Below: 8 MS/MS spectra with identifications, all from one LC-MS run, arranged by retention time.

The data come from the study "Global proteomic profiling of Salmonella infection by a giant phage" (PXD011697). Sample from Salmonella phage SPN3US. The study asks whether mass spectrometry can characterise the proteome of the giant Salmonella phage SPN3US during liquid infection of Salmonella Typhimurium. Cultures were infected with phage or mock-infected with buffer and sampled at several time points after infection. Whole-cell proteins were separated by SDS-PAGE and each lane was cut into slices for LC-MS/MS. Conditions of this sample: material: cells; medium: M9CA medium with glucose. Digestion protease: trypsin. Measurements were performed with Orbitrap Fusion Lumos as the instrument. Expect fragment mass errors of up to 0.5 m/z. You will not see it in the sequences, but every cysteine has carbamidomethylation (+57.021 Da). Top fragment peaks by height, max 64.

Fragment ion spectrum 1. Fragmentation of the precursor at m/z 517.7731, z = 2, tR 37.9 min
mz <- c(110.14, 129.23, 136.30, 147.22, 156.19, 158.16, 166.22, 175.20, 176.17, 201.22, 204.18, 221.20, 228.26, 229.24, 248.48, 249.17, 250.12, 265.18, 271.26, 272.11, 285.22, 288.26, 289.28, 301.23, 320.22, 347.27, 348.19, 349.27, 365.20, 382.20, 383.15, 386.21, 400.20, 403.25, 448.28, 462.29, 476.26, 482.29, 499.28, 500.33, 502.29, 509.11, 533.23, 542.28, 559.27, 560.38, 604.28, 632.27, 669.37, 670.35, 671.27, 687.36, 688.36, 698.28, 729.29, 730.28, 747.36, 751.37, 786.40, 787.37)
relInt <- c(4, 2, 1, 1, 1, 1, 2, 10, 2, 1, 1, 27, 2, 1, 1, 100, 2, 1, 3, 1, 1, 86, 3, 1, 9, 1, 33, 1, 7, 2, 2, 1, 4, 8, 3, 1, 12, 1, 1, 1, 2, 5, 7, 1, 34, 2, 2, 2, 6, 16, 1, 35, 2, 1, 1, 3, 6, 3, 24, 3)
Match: [Gln->pyro-Glu]-QHVQGVDIR
P(correct): 0.99
PTMs: cyclisation to pyroglutamate on the N-terminus
Elemental formula: C44H71N15O14
Cleavages seen: 7 of 8
Labelled peaks:
| m/z | ion |
|---|---|
| 110.14 | immonium H |
| 175.20 | y1 |
| 221.20 | a2 |
| 249.17 | b2 |
| 288.26 | y2 |
| 320.22 | a3 |
| 348.19 | b3 |
| 403.25 | y3 |
| 448.28 | a4 |
| 476.26 | b4 |
| 502.29 | y4 |
| 533.23 | b5 |
| 559.27 | y5 |
| 560.38 | y5 isotope |
| 669.37 | y6-H2O |
| 670.35 | y6-NH3 |
| 671.27 | y6-NH3 isotope |
| 687.36 | y6 |
| 688.36 | y6 isotope |
| 730.28 | b7-NH3 |
| 747.36 | b7 |
| 786.40 | y7 |
| 787.37 | y7 isotope |

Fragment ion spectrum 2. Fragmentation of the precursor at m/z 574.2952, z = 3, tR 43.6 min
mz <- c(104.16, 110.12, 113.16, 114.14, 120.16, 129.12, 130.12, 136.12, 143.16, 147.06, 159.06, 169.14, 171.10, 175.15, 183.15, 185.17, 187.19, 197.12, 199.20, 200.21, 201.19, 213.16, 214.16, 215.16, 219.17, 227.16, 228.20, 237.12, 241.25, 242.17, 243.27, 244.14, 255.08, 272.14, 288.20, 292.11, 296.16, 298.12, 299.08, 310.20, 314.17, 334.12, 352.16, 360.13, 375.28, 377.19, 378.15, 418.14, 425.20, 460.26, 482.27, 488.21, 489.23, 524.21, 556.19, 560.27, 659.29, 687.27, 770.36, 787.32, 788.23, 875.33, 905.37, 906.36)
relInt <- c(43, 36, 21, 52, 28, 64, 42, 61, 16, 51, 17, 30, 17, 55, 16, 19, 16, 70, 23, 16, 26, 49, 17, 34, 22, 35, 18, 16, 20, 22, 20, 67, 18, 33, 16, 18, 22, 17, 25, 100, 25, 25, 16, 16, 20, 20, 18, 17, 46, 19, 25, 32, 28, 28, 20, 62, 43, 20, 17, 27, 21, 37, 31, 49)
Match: LNM[Oxidation]HISPETAEPIPR
P(correct): 0.90
PTMs: oxidation on M3
Elemental formula: C74H121N21O24S
Cleavages seen: 5 of 14
Labelled peaks:
| m/z | ion |
|---|---|
| 110.12 | immonium H |
| 175.15 | y1 |
| 255.08 | y2-NH3 |
| 272.14 | y2 |
| 375.28 | b3 |
| 482.27 | y4 |
| 556.19 | b10^2 |

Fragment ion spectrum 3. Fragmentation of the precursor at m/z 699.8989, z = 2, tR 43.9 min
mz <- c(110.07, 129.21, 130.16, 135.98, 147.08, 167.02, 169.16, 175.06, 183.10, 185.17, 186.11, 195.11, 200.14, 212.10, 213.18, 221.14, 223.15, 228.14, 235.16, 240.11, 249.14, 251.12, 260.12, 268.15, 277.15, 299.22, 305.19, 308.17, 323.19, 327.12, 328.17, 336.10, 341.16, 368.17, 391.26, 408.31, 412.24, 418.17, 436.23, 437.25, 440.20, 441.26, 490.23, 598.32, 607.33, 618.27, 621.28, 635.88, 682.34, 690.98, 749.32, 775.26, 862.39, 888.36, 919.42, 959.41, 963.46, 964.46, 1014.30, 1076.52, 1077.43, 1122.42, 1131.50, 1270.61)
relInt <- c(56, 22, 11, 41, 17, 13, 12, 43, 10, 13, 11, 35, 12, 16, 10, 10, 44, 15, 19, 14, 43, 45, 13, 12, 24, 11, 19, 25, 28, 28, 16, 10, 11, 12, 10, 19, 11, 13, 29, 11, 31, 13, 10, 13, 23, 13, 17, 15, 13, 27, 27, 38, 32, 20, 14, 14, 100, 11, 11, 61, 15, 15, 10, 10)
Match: KGHLTLQMTTLR
P(correct): 0.99
PTMs: none
Elemental formula: C60H107N19O17S
Cleavages seen: 9 of 11
Labelled peaks:
| m/z | ion |
|---|---|
| 110.07 | immonium H |
| 175.06 | y1 |
| 305.19 | b3-H2O |
| 323.19 | b3 |
| 408.31 | a4 |
| 418.17 | b4-H2O |
| 436.23 | b4 |
| 437.25 | b4 isotope |
| 490.23 | y4 |
| 607.33 | y10^2 |
| 621.28 | y5 |
| 635.88 | y11^2 |
| 690.98 | prec-H2O^2 |
| 749.32 | y6 |
| 862.39 | y7 |
| 963.46 | y8 |
| 964.46 | y8 isotope |
| 1076.52 | y9 |
| 1077.43 | y9 isotope |
| 1270.61 | y11 |

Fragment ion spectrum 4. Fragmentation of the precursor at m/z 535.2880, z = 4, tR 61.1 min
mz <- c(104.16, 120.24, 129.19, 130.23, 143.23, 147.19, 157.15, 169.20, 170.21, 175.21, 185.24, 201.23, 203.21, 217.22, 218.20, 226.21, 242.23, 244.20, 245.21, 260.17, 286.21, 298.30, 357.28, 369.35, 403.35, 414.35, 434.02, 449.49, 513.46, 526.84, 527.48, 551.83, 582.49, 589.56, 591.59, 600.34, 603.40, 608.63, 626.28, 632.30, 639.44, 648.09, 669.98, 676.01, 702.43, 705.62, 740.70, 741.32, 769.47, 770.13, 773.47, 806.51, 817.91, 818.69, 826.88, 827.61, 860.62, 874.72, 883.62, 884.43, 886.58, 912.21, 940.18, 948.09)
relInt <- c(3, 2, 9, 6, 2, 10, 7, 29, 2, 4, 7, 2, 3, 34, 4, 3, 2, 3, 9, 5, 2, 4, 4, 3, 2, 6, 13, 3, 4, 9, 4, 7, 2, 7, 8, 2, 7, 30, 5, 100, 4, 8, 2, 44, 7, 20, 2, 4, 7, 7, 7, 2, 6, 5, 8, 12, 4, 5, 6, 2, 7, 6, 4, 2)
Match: IMAGLDKDIEGEARPQPGIK
P(correct): 0.99
PTMs: none
Elemental formula: C92H156N26O30S
Cleavages seen: 12 of 19
Labelled peaks:
| m/z | ion |
|---|---|
| 104.16 | immonium M |
| 129.19 | y1-H2O |
| 147.19 | y1 |
| 217.22 | a2 |
| 242.23 | y2-H2O |
| 245.21 | b2 |
| 260.17 | y2 |
| 414.35 | y4 |
| 434.02 | y8^2 |
| 526.84 | y10^2 |
| 608.63 | y17^3 |
| 632.30 | y18^3 |
| 648.09 | y12^2 |
| 676.01 | y19^3 |
| 705.62 | y13^2 |
| 769.47 | y14^2 |
| 883.62 | y16^2 |

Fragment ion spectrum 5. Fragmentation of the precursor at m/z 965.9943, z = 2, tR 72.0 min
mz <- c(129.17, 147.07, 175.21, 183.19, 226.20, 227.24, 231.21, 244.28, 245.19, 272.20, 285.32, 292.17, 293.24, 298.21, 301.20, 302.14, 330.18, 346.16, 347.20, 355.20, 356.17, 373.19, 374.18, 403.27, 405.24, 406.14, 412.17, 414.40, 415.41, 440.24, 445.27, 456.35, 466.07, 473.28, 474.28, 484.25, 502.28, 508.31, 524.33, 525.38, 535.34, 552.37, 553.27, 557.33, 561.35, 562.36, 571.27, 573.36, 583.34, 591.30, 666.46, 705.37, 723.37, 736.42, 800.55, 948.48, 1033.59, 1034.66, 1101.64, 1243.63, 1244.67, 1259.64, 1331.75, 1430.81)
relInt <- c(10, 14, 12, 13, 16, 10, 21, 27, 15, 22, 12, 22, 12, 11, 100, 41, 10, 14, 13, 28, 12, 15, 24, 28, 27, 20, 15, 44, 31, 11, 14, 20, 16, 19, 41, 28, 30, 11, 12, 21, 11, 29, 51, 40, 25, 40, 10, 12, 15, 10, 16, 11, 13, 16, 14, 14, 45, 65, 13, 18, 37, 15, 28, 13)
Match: TEDGVVSPLPAENQFTVK
P(correct): 0.90
PTMs: none
Elemental formula: C85H135N21O30
Cleavages seen: 8 of 17
Labelled peaks:
| m/z | ion |
|---|---|
| 129.17 | y1-H2O |
| 147.07 | y1 |
| 231.21 | b2 |
| 330.18 | y3-NH3 |
| 346.16 | b3 |
| 403.27 | b4 |
| 474.28 | a5 |
| 484.25 | b5-H2O |
| 502.28 | b5 |
| 573.36 | a6 |
| 583.34 | b6-H2O |
| 736.42 | y6 |
| 1033.59 | y9 |
| 1243.63 | y11 |

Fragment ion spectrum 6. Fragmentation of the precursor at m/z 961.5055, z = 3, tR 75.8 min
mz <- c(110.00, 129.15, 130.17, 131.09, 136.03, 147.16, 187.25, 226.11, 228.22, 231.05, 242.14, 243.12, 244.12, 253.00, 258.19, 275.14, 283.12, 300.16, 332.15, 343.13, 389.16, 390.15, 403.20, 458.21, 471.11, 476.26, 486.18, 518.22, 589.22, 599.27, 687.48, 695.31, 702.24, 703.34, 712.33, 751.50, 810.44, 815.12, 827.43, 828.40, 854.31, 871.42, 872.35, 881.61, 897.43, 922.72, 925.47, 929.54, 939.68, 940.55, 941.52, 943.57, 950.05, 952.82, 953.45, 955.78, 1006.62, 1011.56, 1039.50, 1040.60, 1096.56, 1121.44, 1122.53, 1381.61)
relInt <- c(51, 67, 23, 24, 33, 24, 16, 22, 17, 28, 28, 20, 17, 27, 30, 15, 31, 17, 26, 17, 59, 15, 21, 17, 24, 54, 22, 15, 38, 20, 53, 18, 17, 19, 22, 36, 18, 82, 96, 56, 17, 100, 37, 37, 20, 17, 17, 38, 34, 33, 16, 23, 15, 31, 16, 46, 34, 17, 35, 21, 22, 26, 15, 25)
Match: RVTELLDLVGLGDKHDSYPANLSGGQK
P(correct): 0.99
PTMs: none
Elemental formula: C125H204N36O42
Cleavages seen: 18 of 26
Labelled peaks:
| m/z | ion |
|---|---|
| 110.00 | immonium H |
| 136.03 | immonium Y |
| 147.16 | y1 |
| 228.22 | a2 |
| 258.19 | y2-NH3 |
| 275.14 | y2 |
| 300.16 | b5^2 |
| 332.15 | y3 |
| 389.16 | y4 |
| 390.15 | y4 isotope |
| 458.21 | y5-H2O or a4 |
| 476.26 | y5 |
| 486.18 | b4 |
| 589.22 | y6 |
| 599.27 | b5 |
| 687.48 | y13^2 |
| 695.31 | b6-NH3 |
| 703.34 | y7 |
| 712.33 | b6 |
| 751.50 | y14^2 |
| 810.44 | b7-NH3 |
| 815.12 | b15-H2O^2 |
| 827.43 | b7 |
| 828.40 | b7 isotope |
| 854.31 | y9-NH3 |
| 871.42 | y9 |
| 872.35 | y9 isotope |
| 881.61 | b16^2 |
| 922.72 | y18^2 |
| 925.47 | b17^2 |
| 955.78 | prec-H2O^3 |
| 1006.62 | b18^2 |
| 1011.56 | a9 |
| 1039.50 | b9 |
| 1040.60 | b9 isotope |
| 1096.56 | b10 |
| 1121.44 | y11 |
| 1122.53 | y11 isotope |
| 1381.61 | b13 |

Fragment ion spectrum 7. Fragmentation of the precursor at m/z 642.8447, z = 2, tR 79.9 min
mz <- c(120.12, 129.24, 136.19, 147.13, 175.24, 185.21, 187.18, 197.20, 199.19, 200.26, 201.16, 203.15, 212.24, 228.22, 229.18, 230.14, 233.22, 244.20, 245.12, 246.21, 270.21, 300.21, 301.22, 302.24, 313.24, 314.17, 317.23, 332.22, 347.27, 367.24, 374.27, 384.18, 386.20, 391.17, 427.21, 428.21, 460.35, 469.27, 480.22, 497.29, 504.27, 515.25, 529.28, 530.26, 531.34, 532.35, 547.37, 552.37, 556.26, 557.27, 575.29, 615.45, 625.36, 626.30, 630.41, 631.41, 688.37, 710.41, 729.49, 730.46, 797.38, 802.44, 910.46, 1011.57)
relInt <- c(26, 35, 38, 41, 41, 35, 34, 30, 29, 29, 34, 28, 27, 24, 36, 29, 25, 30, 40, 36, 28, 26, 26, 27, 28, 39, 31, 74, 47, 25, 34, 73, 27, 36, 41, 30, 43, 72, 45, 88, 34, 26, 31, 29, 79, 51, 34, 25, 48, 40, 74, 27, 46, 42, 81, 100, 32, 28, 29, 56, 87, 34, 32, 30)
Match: [Gln->pyro-Glu]-QISDEVVALTAR
P(correct): 0.90
PTMs: cyclisation to pyroglutamate on the N-terminus
Elemental formula: C55H93N15O20
Cleavages seen: 8 of 11
Labelled peaks:
| m/z | ion |
|---|---|
| 175.24 | y1 |
| 197.20 | a2 |
| 228.22 | y2-H2O |
| 246.21 | y2 |
| 347.27 | y3 |
| 427.21 | b4 |
| 460.35 | y4 |
| 531.34 | y5 |
| 556.26 | b5 |
| 630.41 | y6 |
| 729.49 | y7 |

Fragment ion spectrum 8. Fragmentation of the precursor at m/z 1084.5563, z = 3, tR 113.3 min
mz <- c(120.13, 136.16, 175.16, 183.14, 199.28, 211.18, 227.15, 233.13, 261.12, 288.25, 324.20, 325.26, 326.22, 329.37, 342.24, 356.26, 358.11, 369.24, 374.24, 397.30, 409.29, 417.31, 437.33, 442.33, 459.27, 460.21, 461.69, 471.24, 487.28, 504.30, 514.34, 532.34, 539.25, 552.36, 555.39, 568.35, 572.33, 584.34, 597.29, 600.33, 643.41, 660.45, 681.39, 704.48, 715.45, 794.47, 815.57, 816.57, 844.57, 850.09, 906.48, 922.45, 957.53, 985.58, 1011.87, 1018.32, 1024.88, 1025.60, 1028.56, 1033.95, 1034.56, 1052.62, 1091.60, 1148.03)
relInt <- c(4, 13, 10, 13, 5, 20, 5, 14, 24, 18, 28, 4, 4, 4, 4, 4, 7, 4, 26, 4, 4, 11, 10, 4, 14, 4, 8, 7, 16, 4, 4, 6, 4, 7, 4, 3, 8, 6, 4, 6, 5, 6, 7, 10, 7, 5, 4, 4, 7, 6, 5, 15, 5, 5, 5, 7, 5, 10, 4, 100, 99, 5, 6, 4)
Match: YPLLLDELLDPGTLYQPTATDAYRDELR
P(correct): 0.99
PTMs: none
Elemental formula: C147H227N35O48
Cleavages seen: 17 of 27
Labelled peaks:
| m/z | ion |
|---|---|
| 136.16 | immonium Y |
| 175.16 | y1 |
| 233.13 | a2 |
| 261.12 | b2 |
| 288.25 | y2 |
| 356.26 | b3-H2O |
| 374.24 | b3 |
| 417.31 | y3 |
| 459.27 | a4 |
| 461.69 | y7^2 |
| 487.28 | b4 |
| 514.34 | y4-H2O |
| 532.34 | y4 |
| 572.33 | a5 |
| 600.33 | b5 |
| 704.48 | y12^2 |
| 715.45 | b6 |
| 844.57 | b7 |
| 906.48 | y15^2 |
| 922.45 | y7 |
| 957.53 | b8 |
| 985.58 | y17^2 |
| 1033.95 | y18^2 |
| 1052.62 | b9-H2O |
| 1091.60 | y19^2 |
| 1148.03 | y20^2 |